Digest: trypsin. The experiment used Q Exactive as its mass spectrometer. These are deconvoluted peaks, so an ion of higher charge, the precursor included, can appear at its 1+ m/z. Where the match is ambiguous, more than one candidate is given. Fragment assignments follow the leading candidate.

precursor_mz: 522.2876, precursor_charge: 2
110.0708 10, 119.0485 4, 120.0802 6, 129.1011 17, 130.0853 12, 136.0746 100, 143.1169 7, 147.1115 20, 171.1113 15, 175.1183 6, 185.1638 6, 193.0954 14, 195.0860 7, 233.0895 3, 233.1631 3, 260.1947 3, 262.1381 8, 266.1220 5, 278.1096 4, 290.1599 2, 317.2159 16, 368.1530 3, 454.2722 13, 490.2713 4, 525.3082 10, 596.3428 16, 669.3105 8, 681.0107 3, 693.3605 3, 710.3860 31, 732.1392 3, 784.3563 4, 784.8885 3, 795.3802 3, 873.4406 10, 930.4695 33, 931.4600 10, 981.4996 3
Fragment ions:
110.0708 → imm. H
129.1011 → y1-H2O
130.0853 → y1-NH3
136.0746 → imm. Y
143.1169 → a2
147.1115 → y1
171.1113 → b2
195.0860 → int. HG
260.1947 → y2
266.1220 → int. AHG
278.1096 → int. YN
290.1599 → y6-NH3++
317.2159 → y3
454.2722 → y4
525.3082 → y5
596.3428 → y6
693.3605 → y7-NH3
710.3860 → y7
784.3563 → b8
873.4406 → y8
930.4695 → y9
Interpretation: LGYNAAHGLK (99%)
Molecular formula: C47H74N14O13
Calculated monoisotopic mass: 1042.5560 Da
Explained intensity: 79%
Bonds covered: 9 of 9
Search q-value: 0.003
Precursor neutral mass: 1042.561 Da